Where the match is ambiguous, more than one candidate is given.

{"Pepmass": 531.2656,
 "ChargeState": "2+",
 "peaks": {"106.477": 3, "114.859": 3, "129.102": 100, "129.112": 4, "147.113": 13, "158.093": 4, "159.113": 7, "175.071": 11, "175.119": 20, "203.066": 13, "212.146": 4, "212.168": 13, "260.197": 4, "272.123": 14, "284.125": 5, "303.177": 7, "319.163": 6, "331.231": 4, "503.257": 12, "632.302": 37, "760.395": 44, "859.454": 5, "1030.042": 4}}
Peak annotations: 175.119 y1 +R; 303.177 y2 +Q; 503.257 y4 +EA; 632.302 y5 +E; 760.395 y6 +K; 203.066 b2 +DS; 158.093 y1-NH3; 284.125 b3-H2O; 175.071 a2; 129.112 immonium R
Suggested sequence: DSVKEEAQR, probability 99%
Elemental formula: C42H72N14O18
Monoisotopic mass: 1060.5149 Da
Intensity explained: 46%
Backbone bonds with an ion: 6 of 8
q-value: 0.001
Protein match: Small ribosomal subunit protein uS2 (rpsB, P21464)
Position in protein: 78-86
Measured neutral mass: 1060.517 Da
Residues the ladder does not order: D1-S2, E6-A7

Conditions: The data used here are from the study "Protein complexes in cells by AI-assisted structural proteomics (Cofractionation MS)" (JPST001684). The sample material stems from Bacillus subtilis subsp. subtilis str. 168. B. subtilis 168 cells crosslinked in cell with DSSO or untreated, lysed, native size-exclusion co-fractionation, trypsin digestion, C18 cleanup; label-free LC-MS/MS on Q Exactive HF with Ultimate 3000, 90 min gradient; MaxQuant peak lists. Sample details: strain: 168. Protein cleavage by trypsin.